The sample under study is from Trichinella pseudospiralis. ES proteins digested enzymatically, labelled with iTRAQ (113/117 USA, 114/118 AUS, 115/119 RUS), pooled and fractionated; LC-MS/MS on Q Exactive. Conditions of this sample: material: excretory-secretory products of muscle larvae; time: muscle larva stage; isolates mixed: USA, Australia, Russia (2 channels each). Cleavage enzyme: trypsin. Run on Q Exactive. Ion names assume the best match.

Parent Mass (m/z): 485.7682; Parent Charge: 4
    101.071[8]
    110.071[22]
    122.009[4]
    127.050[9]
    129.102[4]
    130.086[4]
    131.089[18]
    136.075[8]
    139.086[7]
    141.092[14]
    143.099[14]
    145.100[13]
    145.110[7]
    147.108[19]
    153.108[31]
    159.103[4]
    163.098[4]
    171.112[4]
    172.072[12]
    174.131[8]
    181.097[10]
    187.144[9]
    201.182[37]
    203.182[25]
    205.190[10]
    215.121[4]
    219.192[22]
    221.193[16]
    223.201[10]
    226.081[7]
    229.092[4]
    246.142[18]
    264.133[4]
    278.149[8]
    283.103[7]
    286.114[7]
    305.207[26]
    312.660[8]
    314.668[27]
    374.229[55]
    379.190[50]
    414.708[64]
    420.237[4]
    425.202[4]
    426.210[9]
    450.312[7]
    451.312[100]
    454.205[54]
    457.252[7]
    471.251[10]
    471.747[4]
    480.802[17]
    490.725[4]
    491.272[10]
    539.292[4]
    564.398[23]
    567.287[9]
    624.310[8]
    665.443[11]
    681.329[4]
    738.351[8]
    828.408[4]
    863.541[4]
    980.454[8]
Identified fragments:
y1+ 451.31
y2+ 564.40
y3+ 665.44
y5+ 863.54
y6++ 480.80
b1+ 454.21
b2+ 567.29
b3+ 624.31
b4+ 681.33
b5+ 738.35
b7+ 980.45
a1+ 426.21
a2+ 539.29
GGG internal 172.07
GGN internal 229.09
GGGN internal 286.11
imm. Q 101.07
Assignment: [iTRAQ8plex]-C[Methylthio]LGGGNQPPTTIK[iTRAQ8plex] (confidence 99%)
Theoretical neutral mass: 1939.0481 Da
Share of listed intensity explained: 30%
Residues the ladder does not order: N6-Q7, P9-T10